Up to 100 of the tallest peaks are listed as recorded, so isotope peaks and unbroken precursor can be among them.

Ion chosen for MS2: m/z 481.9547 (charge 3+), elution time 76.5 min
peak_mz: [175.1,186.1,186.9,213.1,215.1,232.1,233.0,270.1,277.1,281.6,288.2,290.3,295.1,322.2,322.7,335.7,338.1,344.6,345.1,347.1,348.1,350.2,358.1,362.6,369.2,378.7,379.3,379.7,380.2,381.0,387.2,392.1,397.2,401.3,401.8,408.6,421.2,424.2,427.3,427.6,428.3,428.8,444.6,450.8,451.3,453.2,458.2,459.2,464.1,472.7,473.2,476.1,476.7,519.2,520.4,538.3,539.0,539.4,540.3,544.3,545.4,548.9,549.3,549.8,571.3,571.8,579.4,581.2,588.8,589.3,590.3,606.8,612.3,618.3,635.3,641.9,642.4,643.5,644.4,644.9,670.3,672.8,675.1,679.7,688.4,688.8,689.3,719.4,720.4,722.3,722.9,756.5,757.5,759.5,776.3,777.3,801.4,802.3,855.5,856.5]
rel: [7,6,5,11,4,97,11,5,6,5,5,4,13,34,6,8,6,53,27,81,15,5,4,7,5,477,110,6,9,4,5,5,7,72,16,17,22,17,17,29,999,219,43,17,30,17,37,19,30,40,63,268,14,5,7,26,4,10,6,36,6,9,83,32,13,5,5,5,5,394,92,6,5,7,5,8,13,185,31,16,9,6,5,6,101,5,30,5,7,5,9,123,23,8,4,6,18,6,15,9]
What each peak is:
232.1 → y2
347.1 → y3
589.3 → y5
688.4 → y6
344.6 → y6^2+
401.3 → y7^2+
473.2 → b2
544.3 → b3
643.5 → b4
756.5 → b5
378.7 → b5^2+
428.3 → b6^2+
549.3 → b8^2+
458.2 → y4-H2O
545.4 → b3 iso1
590.3 → y5 iso1
644.4 → b4 iso1
757.5 → b5 iso1
Candidate sequences: {"[TMTpro]-APAVLVLEDGR": 0.99}
Modified residues: a TMTpro tag on the N-terminus | Chemical formula: C58[13C]7H111N15[15N]2O19 | Monoisotopic mass: 1442.8418 Da | Intensity explained: 66% | Protein's organism: Streptomyces formicae | Order not fixed by the main ion series: A1-P2, L7-E8, G10-R11

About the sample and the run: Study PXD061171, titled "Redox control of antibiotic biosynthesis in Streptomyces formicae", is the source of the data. The sample is from Streptomyces formicae. For digestion, trypsin was used. Instrument: Orbitrap Eclipse; fragmentation: CID. Fragment m/z values are accurate only to about 0.5.